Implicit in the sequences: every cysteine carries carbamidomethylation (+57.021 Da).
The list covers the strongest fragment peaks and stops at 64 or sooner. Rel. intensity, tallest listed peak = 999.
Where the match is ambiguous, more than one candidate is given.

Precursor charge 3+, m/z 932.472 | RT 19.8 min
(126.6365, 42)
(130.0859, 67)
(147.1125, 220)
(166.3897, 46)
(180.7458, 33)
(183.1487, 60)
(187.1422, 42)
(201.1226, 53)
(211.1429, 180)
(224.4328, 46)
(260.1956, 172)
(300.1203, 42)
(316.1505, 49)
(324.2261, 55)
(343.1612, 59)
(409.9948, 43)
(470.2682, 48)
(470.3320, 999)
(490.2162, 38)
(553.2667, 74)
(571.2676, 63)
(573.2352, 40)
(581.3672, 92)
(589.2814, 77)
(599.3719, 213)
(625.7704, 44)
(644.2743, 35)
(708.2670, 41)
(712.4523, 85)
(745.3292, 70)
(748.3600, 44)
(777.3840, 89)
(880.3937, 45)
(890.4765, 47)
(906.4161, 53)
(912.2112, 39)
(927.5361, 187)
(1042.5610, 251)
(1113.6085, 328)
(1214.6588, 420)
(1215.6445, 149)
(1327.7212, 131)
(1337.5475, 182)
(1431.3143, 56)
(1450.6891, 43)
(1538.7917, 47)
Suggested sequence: LDSSSVSSSTSTESLITADSQLEPLIK
ID confidence: 99%
Other contenders: none
Modified residues: none
Elemental formula: C117H199N29O49
Calculated monoisotopic mass: 2794.3971 Da
Source protein: Poly [ADP-ribose] polymerase (DDB_G0289141, Q54HY5)
Organism: Dictyostelium discoideum
Order taken from the database: L1-S3, S7-L15, S20-Q21
Labelled peaks: 470.3320 = y4+ | 1214.6588 = y11+ | 1113.6085 = y10+ | 1042.5610 = y9+ | 147.1125 = y1+ | 599.3719 = y5+ | 927.5361 = y8+ | 1337.5475 = b14-H2O+ | 211.1429 = internal-PL | 260.1956 = y2+ | 1327.7212 = y12+ | 581.3672 = y5-H2O+ | 712.4523 = y6+ | 589.2814 = b6+ | 745.3292 = b8-H2O+ | 130.0859 = y1-NH3+ | 571.2676 = b6-H2O+ | 183.1487 = internal-PL-CO | 324.2261 = internal-PLI | 201.1226 = a2+ | 316.1505 = b3+ | 187.1422 = y3++ | 490.2162 = b5+

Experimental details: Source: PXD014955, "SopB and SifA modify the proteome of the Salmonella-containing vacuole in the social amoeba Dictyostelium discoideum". Species in the dataset: Dictyostelium discoideum and Salmonella enterica subsp. enterica serovar Typhimurium str. 14028S. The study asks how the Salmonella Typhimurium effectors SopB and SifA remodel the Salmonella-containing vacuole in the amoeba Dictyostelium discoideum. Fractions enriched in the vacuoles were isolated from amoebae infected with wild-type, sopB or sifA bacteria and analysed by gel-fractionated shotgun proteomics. The sample: fraction: gel slice 1. Protease: trypsin. The measurements used Q Exactive as the mass spectrometer and HCD for fragmentation.